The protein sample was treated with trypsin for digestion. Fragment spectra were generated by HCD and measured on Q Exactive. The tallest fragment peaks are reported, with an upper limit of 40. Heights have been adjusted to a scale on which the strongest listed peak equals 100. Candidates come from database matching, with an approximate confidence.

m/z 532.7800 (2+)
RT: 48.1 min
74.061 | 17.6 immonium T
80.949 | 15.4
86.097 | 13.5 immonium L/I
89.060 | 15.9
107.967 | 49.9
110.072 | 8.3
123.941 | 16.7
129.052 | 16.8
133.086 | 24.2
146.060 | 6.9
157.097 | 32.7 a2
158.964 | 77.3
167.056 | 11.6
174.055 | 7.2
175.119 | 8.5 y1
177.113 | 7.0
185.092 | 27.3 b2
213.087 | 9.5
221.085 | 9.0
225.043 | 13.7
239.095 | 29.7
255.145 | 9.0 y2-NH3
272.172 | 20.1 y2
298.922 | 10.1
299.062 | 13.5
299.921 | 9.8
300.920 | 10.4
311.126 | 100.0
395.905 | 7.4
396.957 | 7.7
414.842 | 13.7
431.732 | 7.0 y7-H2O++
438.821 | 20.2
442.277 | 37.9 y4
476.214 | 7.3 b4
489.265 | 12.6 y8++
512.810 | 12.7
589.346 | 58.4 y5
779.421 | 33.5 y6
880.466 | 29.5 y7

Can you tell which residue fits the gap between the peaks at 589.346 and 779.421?
A gap of 190.075 fits tryptophan (W) with oxidation to kynurenine, residue mass 190.074.

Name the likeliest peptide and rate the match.
1. SPTW[Trp->Kynurenin]FGIPR, strong